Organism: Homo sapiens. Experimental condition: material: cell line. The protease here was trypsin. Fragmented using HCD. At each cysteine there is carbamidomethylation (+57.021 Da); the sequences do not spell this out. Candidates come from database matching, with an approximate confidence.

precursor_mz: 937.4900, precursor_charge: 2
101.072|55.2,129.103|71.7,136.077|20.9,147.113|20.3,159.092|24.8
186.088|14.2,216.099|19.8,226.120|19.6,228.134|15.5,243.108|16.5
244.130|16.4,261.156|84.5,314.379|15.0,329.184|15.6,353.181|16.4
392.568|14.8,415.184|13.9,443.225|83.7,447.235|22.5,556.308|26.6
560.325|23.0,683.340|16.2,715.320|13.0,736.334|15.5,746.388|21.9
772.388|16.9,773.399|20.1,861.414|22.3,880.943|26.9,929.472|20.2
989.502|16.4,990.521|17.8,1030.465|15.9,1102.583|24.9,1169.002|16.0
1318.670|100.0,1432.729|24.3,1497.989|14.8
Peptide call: LSQNISELKDGELWNK
Match confidence: 99%
Theoretical neutral mass: 1872.9581 Da | Mass error: +3.9 ppm | Share of listed intensity explained: 75%
Ions assigned: 147.113 = y1, 261.156 = y2, 447.235 = y3, 560.325 = y4, 746.388 = y6, 861.414 = y7, 989.502 = y8, 1102.583 = y9, 1318.670 = y11, 773.399 = y13²⁺, 880.943 = y15²⁺, 329.184 = b3, 443.225 = b4, 556.308 = b5, 772.388 = b7, 129.103 = y1-H2O, 244.130 = y2-NH3, 216.099 = int. SQ, 228.134 = int. NI, 243.108 = int. QN, 415.184 = int. DGEL, 101.072 = Imm-Q, 159.092 = Imm-W